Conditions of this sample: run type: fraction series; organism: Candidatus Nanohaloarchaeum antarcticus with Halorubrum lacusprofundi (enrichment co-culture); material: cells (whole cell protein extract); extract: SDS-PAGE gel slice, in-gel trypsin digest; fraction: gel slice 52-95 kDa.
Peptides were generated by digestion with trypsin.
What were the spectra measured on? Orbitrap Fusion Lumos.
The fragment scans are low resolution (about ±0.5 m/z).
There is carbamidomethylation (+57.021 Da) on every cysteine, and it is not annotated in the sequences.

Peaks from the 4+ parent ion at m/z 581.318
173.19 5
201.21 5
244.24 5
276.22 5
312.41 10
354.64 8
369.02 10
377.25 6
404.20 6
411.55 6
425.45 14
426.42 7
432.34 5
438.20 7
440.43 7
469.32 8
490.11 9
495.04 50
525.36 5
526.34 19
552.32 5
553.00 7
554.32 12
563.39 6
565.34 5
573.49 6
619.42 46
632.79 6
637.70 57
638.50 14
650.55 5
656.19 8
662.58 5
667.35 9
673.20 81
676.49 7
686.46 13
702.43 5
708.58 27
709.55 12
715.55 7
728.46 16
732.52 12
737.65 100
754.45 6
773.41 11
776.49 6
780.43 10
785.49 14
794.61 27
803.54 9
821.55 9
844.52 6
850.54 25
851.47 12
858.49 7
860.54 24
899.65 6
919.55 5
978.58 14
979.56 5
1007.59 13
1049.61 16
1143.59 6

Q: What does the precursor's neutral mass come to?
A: Subtract 1.00728 from the m/z and multiply the result by 4: 2321.243 Da.

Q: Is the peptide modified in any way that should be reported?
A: No, nothing to report.

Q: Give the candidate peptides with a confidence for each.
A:
1. SRPQGPLLEALGDLGVRAESTR: 99%

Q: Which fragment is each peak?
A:
b2 244.24
y2 276.22
b6++ 312.41
b7++ 369.02
b8++ or y12+++ 425.45
b4 469.32
b9++ 490.11
y9++ 495.04
b10++ 525.36
b5 526.34
y10++ 552.32
y5 563.39
y12++ 637.70
y13++ 673.20
y6-NH3 702.43
b14-H2O++ 715.55
y14-H2O++ 728.46
y14++ 737.65
a8 821.55
y16++ 850.54
y8-NH3 858.49
b9 978.58
b9 isotope 979.56
b10 1049.61
y11-NH3 1143.59

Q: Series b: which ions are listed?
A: b2, b4, b5, b6, b7, b9 and b10.

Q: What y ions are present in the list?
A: y2, y5, y9, y10, y12, y13, y14 and y16.

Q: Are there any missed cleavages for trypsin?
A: 1 found, after R17.

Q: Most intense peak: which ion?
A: The signal at m/z 737.65 corresponds to y14++, namely the last 14 residues (EALGDLGVRAESTR), charge 2+.